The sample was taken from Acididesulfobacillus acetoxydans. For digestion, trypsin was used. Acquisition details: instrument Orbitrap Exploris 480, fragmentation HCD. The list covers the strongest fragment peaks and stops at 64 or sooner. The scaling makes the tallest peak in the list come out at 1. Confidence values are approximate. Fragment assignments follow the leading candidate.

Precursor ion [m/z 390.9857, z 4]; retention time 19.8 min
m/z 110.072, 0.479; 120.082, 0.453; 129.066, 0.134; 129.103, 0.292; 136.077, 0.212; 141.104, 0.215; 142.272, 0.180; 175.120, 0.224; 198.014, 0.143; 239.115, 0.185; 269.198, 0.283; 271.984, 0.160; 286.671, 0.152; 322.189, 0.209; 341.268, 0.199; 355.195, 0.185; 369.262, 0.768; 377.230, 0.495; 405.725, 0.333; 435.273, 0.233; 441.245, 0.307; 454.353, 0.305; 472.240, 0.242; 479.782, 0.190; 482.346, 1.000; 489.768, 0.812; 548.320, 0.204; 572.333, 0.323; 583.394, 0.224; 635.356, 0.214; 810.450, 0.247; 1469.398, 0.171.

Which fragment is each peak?
  110.072 H immonium
  120.082 F immonium
  175.120 y(1)
  239.115 int. TH
  286.671 y(4)++
  322.189 y(2)
  341.268 a(3)
  355.195 y(5)++
  369.262 b(3)
  405.725 y(6)++
  435.273 y(3)
  441.245 y(7)++
  454.353 a(4)
  482.346 b(4)
  489.768 y(8)++
  572.333 y(4)
  583.394 b(5)
  810.450 y(6)

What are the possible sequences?
RLVLTPATHHLFR
Confidence: very high, 99%
Next best: none in contention

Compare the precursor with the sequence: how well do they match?
Theory gives m/z 390.9835; the error is then +5.6 ppm.

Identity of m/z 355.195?
Peak m/z 355.195 -> y(5)++: the last 5 residues (HHLFR), charge 2+.

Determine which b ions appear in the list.
b3, b4 and b5.

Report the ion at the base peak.
It is b(4) at m/z 482.346: the first 4 residues (RLVL), charge 1+.